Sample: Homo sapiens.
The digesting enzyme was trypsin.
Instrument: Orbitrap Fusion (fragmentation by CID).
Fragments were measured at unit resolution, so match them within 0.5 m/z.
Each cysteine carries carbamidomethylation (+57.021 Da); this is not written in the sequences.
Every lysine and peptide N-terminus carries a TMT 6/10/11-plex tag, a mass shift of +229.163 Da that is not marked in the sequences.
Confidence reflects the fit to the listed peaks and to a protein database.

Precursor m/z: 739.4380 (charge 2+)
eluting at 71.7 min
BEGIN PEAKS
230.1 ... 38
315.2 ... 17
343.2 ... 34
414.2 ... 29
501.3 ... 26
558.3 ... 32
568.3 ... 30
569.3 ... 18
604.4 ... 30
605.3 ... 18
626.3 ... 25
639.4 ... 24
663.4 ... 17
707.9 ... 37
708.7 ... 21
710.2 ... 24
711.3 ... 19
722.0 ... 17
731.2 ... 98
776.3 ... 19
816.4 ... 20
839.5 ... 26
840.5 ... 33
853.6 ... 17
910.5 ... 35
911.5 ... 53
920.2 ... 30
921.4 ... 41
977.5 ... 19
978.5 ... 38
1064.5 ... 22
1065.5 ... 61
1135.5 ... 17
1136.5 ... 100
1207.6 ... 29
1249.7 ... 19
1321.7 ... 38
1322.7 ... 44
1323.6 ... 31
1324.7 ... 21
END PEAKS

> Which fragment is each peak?
b8 at 910.5, b1 at 343.2, b4 at 558.3, y5 at 568.3, b2 at 414.2, b3 at 501.3, b7 at 839.5, y6 at 639.4, y11 at 1064.5, y10 at 977.5, a1 at 315.2, y12 at 1135.5

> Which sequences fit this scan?
LASGPLAAPAQPR [99%]

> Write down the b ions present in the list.
b1, b2, b3, b4, b7 and b8.

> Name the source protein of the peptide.
Rho guanine nucleotide exchange factor 17 (ARHGEF17, Q96PE2), residues 61 to 73.

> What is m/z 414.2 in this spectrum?
Assignment for m/z 414.2: b2, i.e. the first 2 residues (LA), charge 1+.

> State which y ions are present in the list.
y5, y6, y10, y11 and y12.